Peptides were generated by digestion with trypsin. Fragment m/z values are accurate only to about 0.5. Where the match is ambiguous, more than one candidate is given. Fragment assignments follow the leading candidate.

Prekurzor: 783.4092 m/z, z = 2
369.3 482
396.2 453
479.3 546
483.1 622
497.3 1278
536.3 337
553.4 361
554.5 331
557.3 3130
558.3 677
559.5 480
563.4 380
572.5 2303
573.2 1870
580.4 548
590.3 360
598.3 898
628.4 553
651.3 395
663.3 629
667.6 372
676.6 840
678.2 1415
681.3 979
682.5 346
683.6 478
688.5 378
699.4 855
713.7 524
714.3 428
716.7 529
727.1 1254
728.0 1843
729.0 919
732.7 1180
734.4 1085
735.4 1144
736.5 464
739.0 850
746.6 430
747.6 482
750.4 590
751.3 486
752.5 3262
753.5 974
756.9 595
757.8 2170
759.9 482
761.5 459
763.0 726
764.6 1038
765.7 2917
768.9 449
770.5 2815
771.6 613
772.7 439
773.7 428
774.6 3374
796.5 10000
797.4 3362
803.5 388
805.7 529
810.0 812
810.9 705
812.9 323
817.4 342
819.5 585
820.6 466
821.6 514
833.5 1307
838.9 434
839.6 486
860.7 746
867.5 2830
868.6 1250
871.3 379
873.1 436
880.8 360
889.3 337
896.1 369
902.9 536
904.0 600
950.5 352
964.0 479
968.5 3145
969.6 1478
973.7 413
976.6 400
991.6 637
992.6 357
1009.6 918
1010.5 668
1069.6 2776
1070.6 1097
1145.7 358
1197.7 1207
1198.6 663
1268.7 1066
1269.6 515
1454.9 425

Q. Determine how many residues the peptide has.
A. 16 residues in total.

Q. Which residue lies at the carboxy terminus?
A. Arginine (R)

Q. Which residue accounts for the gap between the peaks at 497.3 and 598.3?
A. That is a gap of 101.0, so it matches threonine (T) (residue mass 101.0).

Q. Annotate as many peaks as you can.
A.
| m/z | ion |
|---|---|
| 557.3 | y5 |
| 628.4 | y6 |
| 796.5 | y8 |
| 968.5 | y10 |
| 1069.6 | y11 |
| 1197.7 | y12 |
| 1268.7 | y13 |
| 369.3 | b4 |
| 497.3 | b5 |
| 598.3 | b6 |
| 770.5 | b8 |
| 1009.6 | b11 |
| 950.5 | y10-H2O |
| 479.3 | b5-H2O |
| 580.4 | b6-H2O |
| 752.5 | b8-H2O |
| 991.6 | b11-H2O |
| 681.3 | y7-H2O or b7-H2O |
| 699.4 | y7 or b7 |
| 867.5 | y9 or b9 |
| 774.6 | parent-H2O^2+ |
| 558.3 | y5 isotope |
| 771.6 | b8 isotope |
| 797.4 | y8 isotope |
| 969.6 | y10 isotope |
| 1010.5 | b11 isotope |
| 1070.6 | y11 isotope |
| 1198.6 | y12 isotope |
| 1269.6 | y13 isotope |

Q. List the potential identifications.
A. TPVAQTTAPAAPMGPR
Conf.: 99%

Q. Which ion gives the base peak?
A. The peak at m/z 796.5 is the ion y8, which here means the last 8 residues (PAAPMGPR), charge 1+.

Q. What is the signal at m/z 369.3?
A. mz=369.3; ion=b4; description=the first 4 residues (TPVA), charge 1+

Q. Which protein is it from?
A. SAP domain-containing protein (CHLRE_33g758997v5, A0A2K3CMX1), residues 436 to 451.